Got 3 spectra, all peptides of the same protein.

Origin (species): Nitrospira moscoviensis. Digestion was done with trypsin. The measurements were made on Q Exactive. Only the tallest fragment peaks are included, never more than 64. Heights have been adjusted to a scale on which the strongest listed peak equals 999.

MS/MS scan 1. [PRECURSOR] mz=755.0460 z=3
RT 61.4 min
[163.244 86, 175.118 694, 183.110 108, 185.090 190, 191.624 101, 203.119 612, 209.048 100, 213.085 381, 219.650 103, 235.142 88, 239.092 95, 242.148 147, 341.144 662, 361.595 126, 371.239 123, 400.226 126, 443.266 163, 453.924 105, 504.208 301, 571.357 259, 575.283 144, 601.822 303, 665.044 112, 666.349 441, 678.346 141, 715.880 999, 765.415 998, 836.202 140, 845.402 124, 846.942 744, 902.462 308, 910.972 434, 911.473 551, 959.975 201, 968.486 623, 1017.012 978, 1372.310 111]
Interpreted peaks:
* 175.118 = y1 +R
* 571.357 = y5
* 443.266 = y8²⁺ +TGR
* 601.822 = y11²⁺ +TSE
* 666.349 = y12²⁺ +E
* 715.880 = y13²⁺ +V
* 765.415 = y14²⁺ +V
* 846.942 = y15²⁺ +Y
* 910.972 = y16²⁺ +Q
* 968.486 = y17²⁺ +D
* 1017.012 = y18²⁺ +P
* 678.346 = y18³⁺
* 902.462 = y16-NH3²⁺
* 959.975 = y17-NH3²⁺
* 203.119 = a2
* 185.090 = int. PD-CO
* 213.085 = int. PD
* 341.144 = int. PDQ
* 504.208 = int. PDQY
* 911.473 = y16²⁺ isotope
Peptide: VMPDQYVVETSETGRPVSIR
Estimated confidence: firm
Competing matches: nothing close

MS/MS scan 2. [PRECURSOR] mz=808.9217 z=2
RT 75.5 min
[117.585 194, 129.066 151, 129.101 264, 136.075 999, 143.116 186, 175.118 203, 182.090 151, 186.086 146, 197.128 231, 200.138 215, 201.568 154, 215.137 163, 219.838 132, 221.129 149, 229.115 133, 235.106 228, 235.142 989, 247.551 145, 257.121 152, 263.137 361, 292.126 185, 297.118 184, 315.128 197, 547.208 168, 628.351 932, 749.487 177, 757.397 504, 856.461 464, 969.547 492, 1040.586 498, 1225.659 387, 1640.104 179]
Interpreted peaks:
* 175.118 = y1 +R
* 628.351 = y5
* 757.397 = y6 +E
* 856.461 = y7 +V
* 969.547 = y8 +L
* 1040.586 = y9 +A
* 1225.659 = y11 +GQ
* 263.137 = b2 +YV
* 235.142 = a2
* 186.086 = int. GQ
* 257.121 = int. GQA
* 297.118 = int. EGQ-H2O
* 315.128 = int. EGQ
* 136.075 = immonium Y
Peptide: YVEGQALVEPGLWR
Estimated confidence: firm
Competing matches: nothing close

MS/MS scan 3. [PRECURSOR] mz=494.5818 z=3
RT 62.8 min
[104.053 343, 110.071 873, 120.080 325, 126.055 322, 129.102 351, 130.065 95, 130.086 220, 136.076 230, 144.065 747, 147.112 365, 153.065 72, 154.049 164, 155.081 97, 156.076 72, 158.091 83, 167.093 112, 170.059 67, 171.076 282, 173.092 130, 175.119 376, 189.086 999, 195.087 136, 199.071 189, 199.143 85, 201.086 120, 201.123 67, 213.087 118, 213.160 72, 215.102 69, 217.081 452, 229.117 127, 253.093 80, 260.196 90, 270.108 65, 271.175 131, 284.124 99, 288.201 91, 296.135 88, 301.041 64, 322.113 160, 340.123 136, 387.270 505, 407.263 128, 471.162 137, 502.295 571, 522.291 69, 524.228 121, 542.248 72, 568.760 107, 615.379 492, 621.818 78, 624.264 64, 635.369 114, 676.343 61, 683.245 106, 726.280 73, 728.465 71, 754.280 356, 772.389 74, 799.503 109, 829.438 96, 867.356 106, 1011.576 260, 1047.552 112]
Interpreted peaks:
* 175.119 = y1 +R
* 288.201 = y2 +I
* 387.270 = y3 +V
* 502.295 = y4 +D
* 615.379 = y5 +L
* 728.465 = y6 +I
* 799.503 = y7 +A
* 1011.576 = y9 +PD
* 471.162 = b4
* 683.245 = b6 +PD
* 754.280 = b7 +A
* 867.356 = b8 +I
* 158.091 = y1-NH3
* 271.175 = y2-NH3
* 726.280 = a7
* 284.124 = int. PDA
* 322.113 = int. SDH-H2O
* 340.123 = int. SDH
* 104.053 = immonium M
* 110.071 = immonium H
Peptide: MSDHPDAILDVIR
Estimated confidence: firm
Competing matches: nothing close
Probable co-eluting peptide: DTSEAETGHAFGHLDFLK (4+, m/z 494.48): y1 147.112, b2 217.081, y2 260.196, y3 407.263, y4 522.291, y5 635.369, y9 1047.552

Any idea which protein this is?
Phosphoenolpyruvate synthase (ppsA, A0A0K2G7D9).

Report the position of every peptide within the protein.
YVEGQALVEPGLWR (49-62), VMPDQYVVETSETGRPVSIR (219-238), MSDHPDAILDVIR (600-612).

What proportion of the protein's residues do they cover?
47 of its 876 residues (5%).